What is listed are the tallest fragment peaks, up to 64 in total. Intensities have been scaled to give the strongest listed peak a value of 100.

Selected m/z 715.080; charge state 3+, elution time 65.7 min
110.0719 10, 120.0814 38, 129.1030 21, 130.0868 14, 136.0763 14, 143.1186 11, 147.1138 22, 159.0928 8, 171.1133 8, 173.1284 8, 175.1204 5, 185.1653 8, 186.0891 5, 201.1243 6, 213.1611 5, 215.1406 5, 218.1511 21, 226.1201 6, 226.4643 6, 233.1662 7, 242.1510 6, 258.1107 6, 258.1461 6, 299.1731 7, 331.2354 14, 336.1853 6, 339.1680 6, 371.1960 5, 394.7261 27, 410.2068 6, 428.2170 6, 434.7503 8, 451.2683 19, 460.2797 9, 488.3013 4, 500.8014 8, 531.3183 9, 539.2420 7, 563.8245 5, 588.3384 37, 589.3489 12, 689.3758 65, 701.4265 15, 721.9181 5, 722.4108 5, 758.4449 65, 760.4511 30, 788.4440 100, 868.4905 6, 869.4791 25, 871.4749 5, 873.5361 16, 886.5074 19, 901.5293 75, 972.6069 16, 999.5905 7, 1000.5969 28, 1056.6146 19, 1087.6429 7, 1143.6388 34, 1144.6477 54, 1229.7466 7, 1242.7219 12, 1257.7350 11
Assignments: 120.0814 is immonium F, 129.1030 is y1-H2O, 130.0868 is y1-NH3, 143.1186 is GL-CO internal, 147.1138 is y1, 171.1133 is GL internal, 185.1653 is VL-CO internal, 186.0891 is QG internal, 201.1243 is y2-NH3, 213.1611 is VL internal, 218.1511 is y2, 242.1510 is LQ internal, 258.1107 is GAE internal, 258.1461 is SGL internal, 299.1731 is GLQ internal, 331.2354 is y3, 336.1853 is b6-H2O^2, 371.1960 is LGAE internal, 394.7261 is b7^2, 434.7503 is y9-H2O^2, 451.2683 is b8^2, 460.2797 is y4, 488.3013 is b4, 500.8014 is b9^2, 531.3183 is y5, 563.8245 is b11-H2O^2, 588.3384 is y6, 689.3758 is b6, 701.4265 is y7, 721.9181 is b14^2, 758.4449 is y8, 760.4511 is a7, 788.4440 is b7, 868.4905 is y9-H2O, 869.4791 is y9-NH3, 873.5361 is a8, 886.5074 is y9, 901.5293 is b8, 972.6069 is a9, 999.5905 is y10, 1000.5969 is b9, 1056.6146 is y11, 1087.6429 is b10, 1143.6388 is y12, 1144.6477 is b11, 1229.7466 is a12, 1242.7219 is y13, 1257.7350 is b12
Sequences that fit:
  RLFASNVLVSGLQGLGAEIAK (moderate, 70%)
  RLFASNVLVSGIQGLGAEIAK (very weak, 30%)
Measured neutral mass: 2142.218 Da

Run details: The peptides come from proteins digested with trypsin. The peptide ions were fragmented by HCD.